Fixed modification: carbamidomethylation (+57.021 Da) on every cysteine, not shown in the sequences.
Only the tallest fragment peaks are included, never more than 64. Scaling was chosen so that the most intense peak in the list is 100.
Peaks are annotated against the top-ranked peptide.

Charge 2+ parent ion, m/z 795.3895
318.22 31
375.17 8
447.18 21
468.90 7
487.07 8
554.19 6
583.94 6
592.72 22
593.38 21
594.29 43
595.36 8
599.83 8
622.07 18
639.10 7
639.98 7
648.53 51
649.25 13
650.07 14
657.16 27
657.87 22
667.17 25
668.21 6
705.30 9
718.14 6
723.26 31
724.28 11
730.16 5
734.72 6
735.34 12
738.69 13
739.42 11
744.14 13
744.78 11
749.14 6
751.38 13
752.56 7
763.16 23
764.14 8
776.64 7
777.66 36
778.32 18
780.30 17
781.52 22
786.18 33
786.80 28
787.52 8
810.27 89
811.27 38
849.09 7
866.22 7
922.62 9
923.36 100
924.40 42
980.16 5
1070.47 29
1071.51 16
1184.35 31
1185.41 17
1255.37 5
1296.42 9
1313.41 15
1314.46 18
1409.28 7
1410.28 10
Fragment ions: 318.22 (y2+ +HR[Label:13C(6)]); 447.18 (y3+ +E); 594.29 (y4+ +F); 723.26 (y5+ +E); 810.27 (y6+ +S); 923.36 (y7+ +I); 1070.47 (y8+ +F); 1184.35 (y9+ +N); 592.72 (y9++); 1313.41 (y10+ +E); 657.16 (y10++); 738.69 (y11++ +Y); 667.17 (b5+); 780.30 (b6+ +I); 1296.42 (y10-NH3+); 649.25 (b5-H2O+); 650.07 (b5-NH3+); 1255.37 (b10-NH3+); 639.10 (a5+); 705.30 (y5-H2O+ or b11++); 786.18 (precursor-H2O++); 595.36 (y4+ isotope); 668.21 (b5+ isotope); 724.28 (y5+ isotope); 811.27 (y6+ isotope); 924.40 (y7+ isotope); 1071.51 (y8+ isotope); 1185.41 (y9+ isotope)
Sequence: LYENFISEFEHR[Label:13C(6)]
Chance of being right: 99%
Modifications: a heavy SILAC label on R12
Molecular formula: C67[13C]6H102N18O22
Error: +1.7 ppm
Bonds covered: 10 of 11
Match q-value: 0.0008
Source protein: 26S proteasome non-ATPase regulatory subunit 13 (Psmd13, Q9WVJ2)
Location: 59-70
Taxon: Mus musculus
Order not shown by the fragments: H11-R12

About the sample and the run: The origin of the sample is Mus musculus. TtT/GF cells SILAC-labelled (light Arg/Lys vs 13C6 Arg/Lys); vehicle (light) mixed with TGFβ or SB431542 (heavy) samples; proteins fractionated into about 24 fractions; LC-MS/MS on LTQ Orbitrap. Conditions of this sample: strain: TtT/GF; material: cultured cells; silac mix: vehicle (light) and SB431542 TGFβ receptor I inhibitor (heavy); fraction: fraction 5. Digestion of the proteins employed trypsin. MS instrument: LTQ Orbitrap. Fragment tolerance: 0.5 m/z.